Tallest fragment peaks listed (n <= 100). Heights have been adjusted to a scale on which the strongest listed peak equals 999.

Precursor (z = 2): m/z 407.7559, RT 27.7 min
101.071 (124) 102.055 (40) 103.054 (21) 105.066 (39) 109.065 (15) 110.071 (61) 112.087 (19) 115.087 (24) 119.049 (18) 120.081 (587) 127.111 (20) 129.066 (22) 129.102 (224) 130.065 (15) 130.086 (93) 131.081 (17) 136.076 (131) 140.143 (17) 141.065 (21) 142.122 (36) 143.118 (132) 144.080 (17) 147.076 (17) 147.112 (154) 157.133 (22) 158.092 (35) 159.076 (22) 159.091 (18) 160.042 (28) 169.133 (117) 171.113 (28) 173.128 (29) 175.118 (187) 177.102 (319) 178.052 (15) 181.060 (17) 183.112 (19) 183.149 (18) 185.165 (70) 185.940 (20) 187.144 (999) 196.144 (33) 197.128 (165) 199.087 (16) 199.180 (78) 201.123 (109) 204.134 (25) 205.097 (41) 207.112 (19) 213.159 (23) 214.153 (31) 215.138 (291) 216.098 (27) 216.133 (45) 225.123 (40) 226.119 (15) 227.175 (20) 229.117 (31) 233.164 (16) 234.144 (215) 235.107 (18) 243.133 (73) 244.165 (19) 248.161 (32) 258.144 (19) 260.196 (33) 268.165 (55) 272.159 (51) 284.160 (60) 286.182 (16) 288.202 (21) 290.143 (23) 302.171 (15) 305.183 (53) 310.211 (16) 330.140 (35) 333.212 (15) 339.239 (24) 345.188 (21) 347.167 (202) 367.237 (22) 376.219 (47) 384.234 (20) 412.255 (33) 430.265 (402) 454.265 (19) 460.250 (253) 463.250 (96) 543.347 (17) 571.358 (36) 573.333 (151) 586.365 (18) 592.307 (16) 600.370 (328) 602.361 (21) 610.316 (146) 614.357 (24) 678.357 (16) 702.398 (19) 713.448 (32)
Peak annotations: 147.112 (y1 +K) | 234.144 (y2 +S) | 333.212 (y3 +V) | 430.265 (y4 +P) | 543.347 (y5 +L) | 600.370 (y6 +G) | 713.448 (y7 +L) | 215.138 (b2 +TL) | 272.159 (b3 +G) | 129.102 (y1-H2O) | 130.086 (y1-NH3) | 216.133 (y2-H2O) | 412.255 (y4-H2O) | 197.128 (b2-H2O) | 367.237 (b4-H2O) | 187.144 (a2) | 244.165 (a3) | 268.165 (internal GLP) | 284.160 (internal PVS) | 310.211 (internal LPV)
Proposed sequence: TLGLPVSK - 0.99
Modified residues: none; Chemical formula: C37H67N9O11; Calculated monoisotopic mass: 813.4960 Da; Precursor error: +1.5 ppm; Explained intensity: 43%; Cleavages seen: 7 of 7; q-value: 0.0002

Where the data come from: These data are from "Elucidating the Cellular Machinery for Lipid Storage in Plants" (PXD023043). Species sampled: Nicotiana benthamiana. Sample conditions: material: leaf GFP affinity capture eluate; extract: GFP-Trap pull-down, in-gel trypsin digest. Cleaved with trypsin. What were the spectra measured on? Q Exactive.